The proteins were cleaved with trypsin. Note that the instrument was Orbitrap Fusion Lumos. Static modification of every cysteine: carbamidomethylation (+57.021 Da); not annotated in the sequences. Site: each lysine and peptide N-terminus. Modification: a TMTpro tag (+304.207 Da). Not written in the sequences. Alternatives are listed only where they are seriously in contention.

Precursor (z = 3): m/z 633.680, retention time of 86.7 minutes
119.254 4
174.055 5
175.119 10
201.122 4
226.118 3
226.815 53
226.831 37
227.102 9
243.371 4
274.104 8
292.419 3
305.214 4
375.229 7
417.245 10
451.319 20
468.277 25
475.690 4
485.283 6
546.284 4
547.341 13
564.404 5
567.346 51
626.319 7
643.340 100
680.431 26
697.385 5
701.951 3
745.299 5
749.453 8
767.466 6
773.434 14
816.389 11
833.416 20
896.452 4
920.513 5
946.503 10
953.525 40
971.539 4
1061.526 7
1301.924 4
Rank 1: YVLSADIW(kyn)PELER
Est. probability: 90%
Modified residues: oxidation to kynurenine on W8 | Chemical formula: C81[13C]7H136N18[15N]2O26 | Share of listed intensity explained: 63% | Cleavages seen: 11 of 12 | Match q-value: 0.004 | Order not shown by the fragments: L11-E12
Labelled peaks: 175.119 is y1; 201.122 is int(LS); 227.102 is int(PE); 274.104 is int(SAD); 305.214 is cleaved tag; 417.245 is y3; 468.277 is b1; 546.284 is y4; 567.346 is b2; 626.319 is y5-NH3; 643.340 is y5; 680.431 is b3; 749.453 is b4-H2O; 767.466 is b4; 816.389 is y6-NH3; 833.416 is y6; 946.503 is y7; 953.525 is b6; 1061.526 is y8